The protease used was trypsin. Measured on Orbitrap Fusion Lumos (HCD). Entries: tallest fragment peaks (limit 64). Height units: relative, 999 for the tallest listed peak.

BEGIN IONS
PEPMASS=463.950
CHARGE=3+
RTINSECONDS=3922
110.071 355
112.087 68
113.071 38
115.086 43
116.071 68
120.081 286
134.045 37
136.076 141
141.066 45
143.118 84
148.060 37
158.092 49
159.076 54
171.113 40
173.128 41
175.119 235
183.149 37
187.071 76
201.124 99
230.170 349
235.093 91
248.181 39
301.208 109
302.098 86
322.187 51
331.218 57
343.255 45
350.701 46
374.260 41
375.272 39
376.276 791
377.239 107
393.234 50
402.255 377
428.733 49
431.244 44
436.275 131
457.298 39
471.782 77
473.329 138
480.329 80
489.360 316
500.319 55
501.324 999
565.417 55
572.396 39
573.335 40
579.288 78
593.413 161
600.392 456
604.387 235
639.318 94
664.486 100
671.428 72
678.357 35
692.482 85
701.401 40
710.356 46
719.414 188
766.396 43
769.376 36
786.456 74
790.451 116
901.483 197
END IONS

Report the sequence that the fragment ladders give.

From precursor m/z 463.950 and charge 3+, the neutral mass comes to 1388.828 Da.

y ladder, starting at 19.018 for water plus a proton, read from the C-terminus:
y1 376.276: +357.258 = K(+229.16)
y2 489.360: +113.084 = L/I
y3 604.387: +115.027 = D
y4 719.414: +115.027 = D
y5 790.451: +71.037 = A
What remains between the final y ion and the whole peptide (MH+)? 599.38 = residues not identified by this step

Starting from a proton (1.007), the b series reads from the N-terminus:
b1 331.218: +330.211 = T with the terminal +229.16
b2 402.255: +71.037 = A
b3 501.324: +99.069 = V
b4 600.392: +99.068 = V
b5 671.428: +71.036 = A
b6 786.456: +115.028 = D
b7 901.483: +115.027 = D
Going from the last b ion to the whole peptide (MH+ minus water): 470.34 = maybe K(+229.16) + L/I; order not shown

The matching peptide is [+229.1629]-TAVVADDLK[+229.1629]; 1388.828 Da is its calculated mass. These steps cannot tell L from I.

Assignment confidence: secure, 99%
Peak labels: 143.118 [int AV-CO] | 159.076 [int AD-CO] | 171.113 [int AV] | 187.071 [int AD] | 230.170 [intact tag] | 302.098 [int ADD] | 331.218 [b(1)+] | 374.260 [a(2)+] | 376.276 [y(1)+] | 402.255 [b(2)+] | 473.329 [a(3)+] | 489.360 [y(2)+] | 501.324 [b(3)+] | 572.396 [a(4)+] | 600.392 [b(4)+] | 604.387 [y(3)+] | 671.428 [b(5)+] | 701.401 [y(4)-H2O+] | 719.414 [y(4)+] | 786.456 [b(6)+] | 790.451 [y(5)+] | 901.483 [b(7)+]